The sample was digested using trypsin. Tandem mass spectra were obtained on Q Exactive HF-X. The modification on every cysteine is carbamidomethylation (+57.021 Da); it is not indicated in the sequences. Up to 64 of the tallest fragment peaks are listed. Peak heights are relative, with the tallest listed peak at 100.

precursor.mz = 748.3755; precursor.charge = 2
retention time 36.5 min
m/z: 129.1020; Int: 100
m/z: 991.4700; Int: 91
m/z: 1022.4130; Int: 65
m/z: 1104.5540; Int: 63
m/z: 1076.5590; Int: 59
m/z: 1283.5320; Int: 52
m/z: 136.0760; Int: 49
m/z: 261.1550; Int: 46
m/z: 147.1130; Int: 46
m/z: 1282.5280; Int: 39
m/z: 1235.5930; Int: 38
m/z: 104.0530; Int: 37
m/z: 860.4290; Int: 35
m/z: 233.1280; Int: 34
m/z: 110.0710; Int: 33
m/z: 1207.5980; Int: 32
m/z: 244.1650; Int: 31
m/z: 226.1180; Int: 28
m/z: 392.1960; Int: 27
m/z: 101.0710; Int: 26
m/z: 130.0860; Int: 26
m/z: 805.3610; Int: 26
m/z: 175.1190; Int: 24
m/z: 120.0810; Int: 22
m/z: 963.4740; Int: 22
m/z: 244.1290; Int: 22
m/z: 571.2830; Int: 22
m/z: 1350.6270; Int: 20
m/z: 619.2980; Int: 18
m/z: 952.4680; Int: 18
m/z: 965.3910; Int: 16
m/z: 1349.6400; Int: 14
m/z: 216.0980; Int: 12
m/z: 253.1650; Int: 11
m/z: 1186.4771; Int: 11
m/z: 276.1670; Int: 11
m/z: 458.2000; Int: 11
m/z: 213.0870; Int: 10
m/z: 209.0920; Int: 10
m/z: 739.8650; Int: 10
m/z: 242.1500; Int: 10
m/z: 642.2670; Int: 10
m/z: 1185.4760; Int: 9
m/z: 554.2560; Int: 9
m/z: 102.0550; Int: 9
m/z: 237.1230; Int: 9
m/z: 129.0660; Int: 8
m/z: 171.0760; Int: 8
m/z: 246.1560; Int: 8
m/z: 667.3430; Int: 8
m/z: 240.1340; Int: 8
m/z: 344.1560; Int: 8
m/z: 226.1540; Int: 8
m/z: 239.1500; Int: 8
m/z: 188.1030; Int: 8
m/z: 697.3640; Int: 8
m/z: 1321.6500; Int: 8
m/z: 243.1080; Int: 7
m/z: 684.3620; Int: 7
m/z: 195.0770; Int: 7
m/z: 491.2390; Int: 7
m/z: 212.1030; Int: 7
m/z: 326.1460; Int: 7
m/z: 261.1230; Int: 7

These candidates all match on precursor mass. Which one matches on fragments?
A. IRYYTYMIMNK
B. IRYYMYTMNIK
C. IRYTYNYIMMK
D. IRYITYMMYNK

A.

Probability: 99%
What each peak is:
| m/z | ion |
|---|---|
| 147.1130 | y(1) +K |
| 261.1550 | y(2) +N |
| 392.1960 | y(3) +M |
| 697.3640 | b(5) |
| 860.4290 | b(6) +Y |
| 991.4700 | b(7) +M |
| 1104.5540 | b(8) +I |
| 1235.5930 | b(9) +M |
| 1349.6400 | b(10) +N |
| 129.1020 | y(1)-H2O |
| 130.0860 | y(1)-NH3 |
| 244.1290 | y(2)-NH3 |
| 619.2980 | y(5)-NH3 |
| 253.1650 | b(2)-NH3 |
| 963.4740 | a(7) |
| 1076.5590 | a(8) |
| 1207.5980 | a(9) |
| 1321.6500 | a(10) |
| 739.8650 | prec-NH3^2 |
| 104.0530 | M immonium |
| 136.0760 | Y immonium |
Probable second peptide in the scan: NTQNLLQM[Oxidation]PYGCGEQNMAR, 3+, precursor 747.67. Ions: y(1) 175.1190, b(2) 216.0980, y(2) 246.1560, b(3) 344.1560, b(4) 458.2000, y(4) 491.2390, b(5) 571.2830, b(6) 684.3620, y(7) 805.3610, y(8) 965.3910, y(9) 1022.4130, y(10) 1185.4760, y(11) 1282.5280